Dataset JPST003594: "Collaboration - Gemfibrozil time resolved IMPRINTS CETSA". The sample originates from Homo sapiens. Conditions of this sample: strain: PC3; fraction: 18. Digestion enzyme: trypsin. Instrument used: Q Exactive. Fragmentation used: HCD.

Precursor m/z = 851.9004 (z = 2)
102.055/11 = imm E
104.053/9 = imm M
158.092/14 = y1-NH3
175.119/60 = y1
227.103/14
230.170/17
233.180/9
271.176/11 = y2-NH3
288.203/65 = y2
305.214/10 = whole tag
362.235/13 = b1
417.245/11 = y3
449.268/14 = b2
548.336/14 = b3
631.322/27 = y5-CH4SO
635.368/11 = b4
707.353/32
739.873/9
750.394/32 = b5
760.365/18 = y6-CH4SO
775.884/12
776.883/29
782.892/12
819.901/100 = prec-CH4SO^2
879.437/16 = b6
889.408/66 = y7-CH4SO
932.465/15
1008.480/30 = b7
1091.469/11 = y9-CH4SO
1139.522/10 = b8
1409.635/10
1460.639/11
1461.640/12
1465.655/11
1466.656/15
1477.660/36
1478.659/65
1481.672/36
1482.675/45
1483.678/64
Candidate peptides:
* [+304.2071]-GSVSDEEMM[+15.9949]ELR	0.85
* [+304.2071]-GSVSDEEM[+15.9949]MELR	0.15
The fragments leave the site open.
Modified residues: a TMTpro tag on the N-terminus and oxidation on M9 | Calculated monoisotopic mass: 1701.7874 Da | Precursor error: -0.7 ppm | Matched intensity: 55% | Cleavages seen: 11 of 11 | Protein match: Plastin-2 (LCP1, P13796) | Measured neutral mass: 1701.786 Da | Order not shown by the fragments: none